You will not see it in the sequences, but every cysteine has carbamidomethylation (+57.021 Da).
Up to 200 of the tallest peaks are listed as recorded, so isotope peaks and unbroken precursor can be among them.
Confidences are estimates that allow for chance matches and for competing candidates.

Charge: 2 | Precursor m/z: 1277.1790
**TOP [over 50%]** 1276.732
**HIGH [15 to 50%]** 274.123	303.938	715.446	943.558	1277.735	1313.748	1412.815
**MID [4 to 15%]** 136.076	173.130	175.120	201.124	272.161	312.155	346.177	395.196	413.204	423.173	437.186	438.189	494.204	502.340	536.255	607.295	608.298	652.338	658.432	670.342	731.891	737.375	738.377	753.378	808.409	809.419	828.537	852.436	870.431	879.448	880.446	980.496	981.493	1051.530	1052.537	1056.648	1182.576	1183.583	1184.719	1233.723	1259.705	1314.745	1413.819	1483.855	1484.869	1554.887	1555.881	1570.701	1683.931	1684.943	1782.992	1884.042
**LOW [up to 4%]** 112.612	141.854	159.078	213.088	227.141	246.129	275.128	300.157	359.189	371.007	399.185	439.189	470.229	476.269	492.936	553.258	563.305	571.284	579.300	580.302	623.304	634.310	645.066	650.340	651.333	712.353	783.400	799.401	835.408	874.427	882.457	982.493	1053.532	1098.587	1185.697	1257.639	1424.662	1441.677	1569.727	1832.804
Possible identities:
  TVASPDVTVEAAVEQIDIGGVTLLR (0.90)
Elemental formula: C111H189N29O39
Monoisotopic mass: 2552.3697 Da
Error: -10.3 ppm
Matched intensity: 40%
Backbone bonds with an ion: 19 of 24
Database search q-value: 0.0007
From protein: Bifunctional purine biosynthesis protein ATIC (Atic, Q9CWJ9)
Species: Mus musculus
Interpreted peaks:
ion	m/z
int(AS)	159.078
a2	173.130
y1	175.120
b2	201.124
int(PD)	213.088
b3	272.161
int(VEA)	300.157
int(PDV)	312.155
b4	359.189
int(PDVT)	413.204
y4	502.340
b6-H2O	553.258
b6	571.284
b7-H2O	652.338
y6	658.432
b7	670.342
y7	715.446
b8-H2O	753.378
y8	828.537
b9-H2O	852.436
y9	943.558
b10-H2O	981.493
b10-H2O isotope	982.493
b11-H2O	1052.537
b11-H2O isotope	1053.532
y10	1056.648
y11	1184.719
y12	1313.748
y12 isotope	1314.745
y13	1412.815
y13 isotope	1413.819
y14	1483.855
y14 isotope	1484.869
y15	1554.887
y15 isotope	1555.881
y16	1683.931
y16 isotope	1684.943
y17	1782.992
y18	1884.042

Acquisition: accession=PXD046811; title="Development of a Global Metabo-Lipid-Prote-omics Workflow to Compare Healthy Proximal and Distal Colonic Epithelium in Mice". The sample material stems from Mus musculus. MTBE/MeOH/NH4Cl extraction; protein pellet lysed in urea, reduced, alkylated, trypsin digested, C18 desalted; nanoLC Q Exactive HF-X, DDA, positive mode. Recorded for this sample: genotype: wild type; health: healthy. Proteolytic enzyme: trypsin. Note that the data were acquired on Q Exactive HF-X with HCD fragmentation.